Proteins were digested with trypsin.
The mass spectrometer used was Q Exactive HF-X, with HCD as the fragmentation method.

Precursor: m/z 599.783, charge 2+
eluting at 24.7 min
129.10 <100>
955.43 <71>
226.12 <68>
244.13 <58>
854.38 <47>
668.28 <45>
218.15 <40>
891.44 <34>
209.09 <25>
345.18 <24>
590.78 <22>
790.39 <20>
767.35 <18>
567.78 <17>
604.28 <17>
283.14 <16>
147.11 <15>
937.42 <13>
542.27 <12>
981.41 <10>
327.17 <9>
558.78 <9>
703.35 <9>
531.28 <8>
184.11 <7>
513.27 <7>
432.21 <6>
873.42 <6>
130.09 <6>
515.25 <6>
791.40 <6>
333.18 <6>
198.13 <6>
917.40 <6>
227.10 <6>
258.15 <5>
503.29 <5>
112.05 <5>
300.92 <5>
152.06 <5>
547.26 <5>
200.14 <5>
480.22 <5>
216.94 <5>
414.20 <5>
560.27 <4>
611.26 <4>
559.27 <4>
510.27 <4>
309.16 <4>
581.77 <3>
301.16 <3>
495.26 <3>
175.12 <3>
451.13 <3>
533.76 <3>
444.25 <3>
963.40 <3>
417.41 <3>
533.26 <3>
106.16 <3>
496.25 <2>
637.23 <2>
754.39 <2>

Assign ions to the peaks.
{"129.10": "y1-H2O", "955.43": "y9", "226.12": "b2-H2O", "244.13": "b2", "854.38": "y8", "668.28": "y6", "218.15": "y2", "891.44": "y9-CH4SO", "345.18": "b3", "590.78": "p-H2O(2+)", "790.39": "y8-CH4SO", "767.35": "y7", "567.78": "p-CH4SO(2+)", "604.28": "y6-CH4SO", "147.11": "y1", "937.42": "y9-H2O", "542.27": "y10(2+)", "981.41": "b9", "327.17": "b3-H2O", "703.35": "y7-CH4SO", "531.28": "b5", "513.27": "b5-H2O", "432.21": "b4", "130.09": "y1-NH3", "333.18": "y3", "227.10": "b2-NH3", "503.29": "a5", "547.26": "y5-CH4SO", "200.14": "y2-H2O", "480.22": "y4", "414.20": "b4-H2O", "611.26": "y5", "510.27": "y10-CH4SO(2+)", "451.13": "internal GMM[+15.9949]D", "533.76": "y10-NH3(2+)", "963.40": "b9-H2O", "533.26": "y10-H2O(2+)"}

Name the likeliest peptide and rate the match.
DKTSVGMM[+15.9949]DAK
Estimated probability: 90%
Also possible: DKTSVGM[+15.9949]MDAK (prob. 5%)
Positional isomers that this scan does not fully resolve.

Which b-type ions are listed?
b2, b3, b4, b5 and b9.

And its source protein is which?
Elongation factor Ts (tsf, A0ABS7V3T6, Leuconostoc gelidum), residues 13 to 23 (not unique: other genes encoding it, 1).

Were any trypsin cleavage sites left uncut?
The peptide has 1, after K2.